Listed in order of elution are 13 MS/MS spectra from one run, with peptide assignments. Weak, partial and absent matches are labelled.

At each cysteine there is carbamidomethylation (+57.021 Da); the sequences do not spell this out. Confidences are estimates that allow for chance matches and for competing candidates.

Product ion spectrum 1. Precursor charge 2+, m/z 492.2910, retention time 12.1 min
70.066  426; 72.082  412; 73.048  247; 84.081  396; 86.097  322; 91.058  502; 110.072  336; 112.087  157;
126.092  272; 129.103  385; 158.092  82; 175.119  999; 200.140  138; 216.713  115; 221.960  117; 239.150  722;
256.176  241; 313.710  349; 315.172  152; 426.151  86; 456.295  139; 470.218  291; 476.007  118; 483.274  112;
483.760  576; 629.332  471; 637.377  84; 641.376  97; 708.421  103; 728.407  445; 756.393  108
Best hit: VRVPAGGATR (90%)
PTMs: none; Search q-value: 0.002; Neutral mass: 982.567 Da
Explained peaks:
* 70.066 = P immonium
* 72.082 = V immonium
* 112.087 = R-NH3 immonium
* 158.092 = y1-NH3
* 175.119 = y1
* 239.150 = b2-NH3
* 256.176 = b2
* 315.172 = y7 2+
* 629.332 = y7
* 637.377 = b7
* 708.421 = b8
* 728.407 = y8

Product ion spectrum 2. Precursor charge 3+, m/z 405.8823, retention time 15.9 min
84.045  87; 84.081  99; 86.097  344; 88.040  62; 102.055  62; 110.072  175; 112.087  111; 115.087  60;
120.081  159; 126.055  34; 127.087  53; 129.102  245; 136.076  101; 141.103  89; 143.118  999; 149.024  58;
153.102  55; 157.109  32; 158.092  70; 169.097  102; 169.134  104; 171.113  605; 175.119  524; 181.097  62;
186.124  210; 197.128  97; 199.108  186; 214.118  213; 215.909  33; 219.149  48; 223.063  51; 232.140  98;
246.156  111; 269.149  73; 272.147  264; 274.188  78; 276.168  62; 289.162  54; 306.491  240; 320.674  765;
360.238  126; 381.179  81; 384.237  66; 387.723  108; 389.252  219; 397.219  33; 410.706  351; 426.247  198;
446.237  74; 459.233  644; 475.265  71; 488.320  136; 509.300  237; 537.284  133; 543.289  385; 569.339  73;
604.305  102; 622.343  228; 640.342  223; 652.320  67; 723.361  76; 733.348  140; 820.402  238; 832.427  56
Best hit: VPTPPADGPHAR selected as M+1 (90%)
PTMs: none; Neutral mass: 1214.625 Da (M+1 peak)
Explained peaks:
* 88.040 = D immonium
* 110.072 = H immonium
* 112.087 = R-NH3 immonium
* 157.109 = y1-H2O
* 158.092 = y1-NH3
* 169.134 = a2
* 175.119 = y1
* 197.128 = b2
* 246.156 = y2
* 269.149 = y5 2+
* 306.491 = y9 3+
* 381.179 = internal PPAD
* 410.706 = y8 2+
* 459.233 = y9 2+
* 537.284 = y5
* 652.320 = y6
* 723.361 = y7
* 820.402 = y8
* 832.427 = b9

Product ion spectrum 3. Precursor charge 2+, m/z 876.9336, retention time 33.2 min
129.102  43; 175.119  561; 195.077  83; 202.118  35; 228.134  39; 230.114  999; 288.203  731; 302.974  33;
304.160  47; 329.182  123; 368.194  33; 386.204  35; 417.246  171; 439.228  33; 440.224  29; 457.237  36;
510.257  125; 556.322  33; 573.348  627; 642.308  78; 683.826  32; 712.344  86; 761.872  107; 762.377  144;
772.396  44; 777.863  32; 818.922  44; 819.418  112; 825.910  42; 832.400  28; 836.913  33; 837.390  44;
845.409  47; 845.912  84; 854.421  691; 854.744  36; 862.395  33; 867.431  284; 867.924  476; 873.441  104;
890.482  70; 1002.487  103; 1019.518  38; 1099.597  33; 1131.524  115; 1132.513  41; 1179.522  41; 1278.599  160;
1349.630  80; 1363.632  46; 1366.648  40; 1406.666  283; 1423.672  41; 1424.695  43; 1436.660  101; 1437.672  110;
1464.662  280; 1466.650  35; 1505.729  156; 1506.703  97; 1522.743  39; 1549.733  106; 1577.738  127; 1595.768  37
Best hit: unidentified
Neutral mass: 1751.853 Da
Some peaks fit a peptide that may have been co-isolated: TQVGAFEETTDRELR, 2+, precursor 876.43. Ions: y1 175.119, b2 230.114, y2 288.203, b3 329.182, b4 386.204, y3 417.246, b5 457.237, y4 573.348, b8 862.395, y8 1019.518, b11 1179.522, y12 1423.672, b13 1464.662, y13 1522.743, b14 1577.738

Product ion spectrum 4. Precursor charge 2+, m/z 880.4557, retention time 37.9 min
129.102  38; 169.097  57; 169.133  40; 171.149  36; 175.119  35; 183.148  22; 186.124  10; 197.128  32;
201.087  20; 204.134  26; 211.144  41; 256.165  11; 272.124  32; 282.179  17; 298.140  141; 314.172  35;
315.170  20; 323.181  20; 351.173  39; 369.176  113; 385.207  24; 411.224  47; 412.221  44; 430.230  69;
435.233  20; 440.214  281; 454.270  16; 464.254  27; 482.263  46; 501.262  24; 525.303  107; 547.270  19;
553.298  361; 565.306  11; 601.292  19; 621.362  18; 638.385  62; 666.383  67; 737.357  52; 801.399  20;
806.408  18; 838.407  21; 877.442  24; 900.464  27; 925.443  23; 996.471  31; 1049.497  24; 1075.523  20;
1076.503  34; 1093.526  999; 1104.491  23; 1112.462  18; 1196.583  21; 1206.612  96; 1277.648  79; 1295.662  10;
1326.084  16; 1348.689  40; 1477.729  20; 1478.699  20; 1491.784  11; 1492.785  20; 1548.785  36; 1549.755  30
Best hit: no confident match
Neutral mass: 1758.897 Da

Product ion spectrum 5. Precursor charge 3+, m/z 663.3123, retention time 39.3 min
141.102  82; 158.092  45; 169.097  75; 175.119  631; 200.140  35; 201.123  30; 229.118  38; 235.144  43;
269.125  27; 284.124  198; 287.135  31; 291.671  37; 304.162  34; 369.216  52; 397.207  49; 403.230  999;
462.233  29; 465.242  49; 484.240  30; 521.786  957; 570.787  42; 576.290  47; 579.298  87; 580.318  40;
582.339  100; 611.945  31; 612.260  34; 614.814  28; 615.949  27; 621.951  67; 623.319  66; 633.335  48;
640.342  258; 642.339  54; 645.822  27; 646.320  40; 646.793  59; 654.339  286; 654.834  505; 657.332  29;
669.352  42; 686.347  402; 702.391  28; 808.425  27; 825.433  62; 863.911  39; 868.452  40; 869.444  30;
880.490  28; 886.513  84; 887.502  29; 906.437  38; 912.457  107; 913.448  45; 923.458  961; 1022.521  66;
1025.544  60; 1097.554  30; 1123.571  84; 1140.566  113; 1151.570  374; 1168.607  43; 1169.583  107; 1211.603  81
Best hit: not identified
Neutral mass: 1986.915 Da

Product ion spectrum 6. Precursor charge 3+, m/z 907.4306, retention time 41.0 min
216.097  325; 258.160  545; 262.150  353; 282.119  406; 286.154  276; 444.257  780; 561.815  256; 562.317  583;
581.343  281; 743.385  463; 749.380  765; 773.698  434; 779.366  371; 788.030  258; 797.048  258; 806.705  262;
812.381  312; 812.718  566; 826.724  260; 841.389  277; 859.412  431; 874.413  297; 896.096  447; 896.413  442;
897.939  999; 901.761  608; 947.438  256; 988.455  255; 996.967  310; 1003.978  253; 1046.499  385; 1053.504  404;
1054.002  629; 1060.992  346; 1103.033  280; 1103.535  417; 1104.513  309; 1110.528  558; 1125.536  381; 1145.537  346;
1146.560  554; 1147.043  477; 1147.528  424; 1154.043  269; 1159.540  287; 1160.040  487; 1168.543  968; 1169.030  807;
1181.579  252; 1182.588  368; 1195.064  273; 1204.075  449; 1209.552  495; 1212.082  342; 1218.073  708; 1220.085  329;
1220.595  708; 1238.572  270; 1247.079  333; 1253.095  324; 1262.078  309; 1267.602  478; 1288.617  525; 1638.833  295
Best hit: unknown
Neutral mass: 2719.270 Da

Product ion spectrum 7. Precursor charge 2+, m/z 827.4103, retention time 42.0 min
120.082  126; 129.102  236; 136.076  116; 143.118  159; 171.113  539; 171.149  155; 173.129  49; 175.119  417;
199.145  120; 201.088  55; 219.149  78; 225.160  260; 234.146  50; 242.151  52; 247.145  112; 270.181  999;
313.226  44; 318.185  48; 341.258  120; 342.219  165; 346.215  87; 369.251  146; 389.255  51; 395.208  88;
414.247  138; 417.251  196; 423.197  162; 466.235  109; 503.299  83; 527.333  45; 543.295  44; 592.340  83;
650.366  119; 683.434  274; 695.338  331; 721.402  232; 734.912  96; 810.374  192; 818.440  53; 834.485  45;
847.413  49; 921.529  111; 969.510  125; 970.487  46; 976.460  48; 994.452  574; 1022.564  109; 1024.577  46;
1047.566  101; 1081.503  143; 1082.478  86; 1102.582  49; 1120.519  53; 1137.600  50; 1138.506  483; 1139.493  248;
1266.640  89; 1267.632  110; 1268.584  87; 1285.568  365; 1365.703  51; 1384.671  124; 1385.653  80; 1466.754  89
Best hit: not identified
Neutral mass: 1652.806 Da

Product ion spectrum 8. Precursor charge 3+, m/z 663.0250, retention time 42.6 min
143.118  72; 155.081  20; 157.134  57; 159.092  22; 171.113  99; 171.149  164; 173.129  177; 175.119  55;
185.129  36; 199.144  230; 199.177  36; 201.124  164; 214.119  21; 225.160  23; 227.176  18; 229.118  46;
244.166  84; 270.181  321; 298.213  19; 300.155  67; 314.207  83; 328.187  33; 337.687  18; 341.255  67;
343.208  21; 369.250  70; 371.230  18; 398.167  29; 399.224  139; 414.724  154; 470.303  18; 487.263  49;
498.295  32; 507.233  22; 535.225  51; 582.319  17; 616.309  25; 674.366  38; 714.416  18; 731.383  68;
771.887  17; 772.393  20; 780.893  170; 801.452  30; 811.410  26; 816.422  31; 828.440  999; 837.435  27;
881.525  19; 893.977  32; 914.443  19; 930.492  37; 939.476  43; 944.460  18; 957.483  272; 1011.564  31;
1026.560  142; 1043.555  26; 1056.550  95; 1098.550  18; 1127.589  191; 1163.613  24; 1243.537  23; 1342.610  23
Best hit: none found
Neutral mass: 1986.053 Da

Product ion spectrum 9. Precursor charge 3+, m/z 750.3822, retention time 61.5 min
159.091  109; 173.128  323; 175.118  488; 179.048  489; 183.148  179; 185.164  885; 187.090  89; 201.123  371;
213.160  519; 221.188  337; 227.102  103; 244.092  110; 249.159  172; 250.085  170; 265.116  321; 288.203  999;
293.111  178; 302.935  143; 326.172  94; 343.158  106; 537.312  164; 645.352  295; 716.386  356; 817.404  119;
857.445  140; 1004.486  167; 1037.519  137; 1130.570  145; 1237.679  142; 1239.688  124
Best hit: unknown
Neutral mass: 2248.125 Da

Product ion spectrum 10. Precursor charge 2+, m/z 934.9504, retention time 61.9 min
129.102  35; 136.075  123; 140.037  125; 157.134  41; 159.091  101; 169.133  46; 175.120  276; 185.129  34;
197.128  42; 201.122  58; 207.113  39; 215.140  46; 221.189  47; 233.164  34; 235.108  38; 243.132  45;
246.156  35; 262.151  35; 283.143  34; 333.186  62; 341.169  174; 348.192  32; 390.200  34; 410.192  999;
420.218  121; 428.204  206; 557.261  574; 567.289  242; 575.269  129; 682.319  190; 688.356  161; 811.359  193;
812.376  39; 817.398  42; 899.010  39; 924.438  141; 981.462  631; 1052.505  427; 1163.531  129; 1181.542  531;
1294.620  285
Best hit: none found
Neutral mass: 1867.886 Da

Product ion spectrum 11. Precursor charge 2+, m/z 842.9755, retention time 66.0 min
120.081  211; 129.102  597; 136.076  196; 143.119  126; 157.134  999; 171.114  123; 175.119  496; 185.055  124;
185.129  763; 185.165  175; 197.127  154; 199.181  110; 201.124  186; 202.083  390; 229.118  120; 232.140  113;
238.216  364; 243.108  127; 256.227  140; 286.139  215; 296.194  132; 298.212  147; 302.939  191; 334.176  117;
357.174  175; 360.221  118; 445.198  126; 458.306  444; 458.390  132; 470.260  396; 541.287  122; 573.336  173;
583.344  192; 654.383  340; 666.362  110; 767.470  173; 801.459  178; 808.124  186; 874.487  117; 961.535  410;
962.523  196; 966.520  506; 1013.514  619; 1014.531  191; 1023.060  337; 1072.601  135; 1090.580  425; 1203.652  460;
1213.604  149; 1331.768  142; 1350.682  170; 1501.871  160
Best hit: none found
Neutral mass: 1683.936 Da

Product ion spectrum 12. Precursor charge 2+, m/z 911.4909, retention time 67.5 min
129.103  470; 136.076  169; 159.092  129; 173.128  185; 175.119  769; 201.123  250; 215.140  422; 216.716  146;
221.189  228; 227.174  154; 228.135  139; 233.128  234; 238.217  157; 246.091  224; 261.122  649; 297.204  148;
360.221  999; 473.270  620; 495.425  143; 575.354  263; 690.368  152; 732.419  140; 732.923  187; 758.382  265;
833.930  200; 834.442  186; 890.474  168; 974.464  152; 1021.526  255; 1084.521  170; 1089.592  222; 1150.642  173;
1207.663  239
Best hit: no peptide assigned
Neutral mass: 1820.967 Da

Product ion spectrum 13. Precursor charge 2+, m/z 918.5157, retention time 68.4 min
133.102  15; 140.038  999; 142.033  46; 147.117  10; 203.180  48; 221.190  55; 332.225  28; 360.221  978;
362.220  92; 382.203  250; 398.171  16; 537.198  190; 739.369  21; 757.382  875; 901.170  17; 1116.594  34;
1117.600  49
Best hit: unassigned
Neutral mass: 1835.017 Da

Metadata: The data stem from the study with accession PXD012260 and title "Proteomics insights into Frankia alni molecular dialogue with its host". The sample material stems from Frankia alni ACN14a. Sample conditions: strain: ACN14a. Peptides were produced with trypsin as the protease. Spectra were acquired on Q Exactive.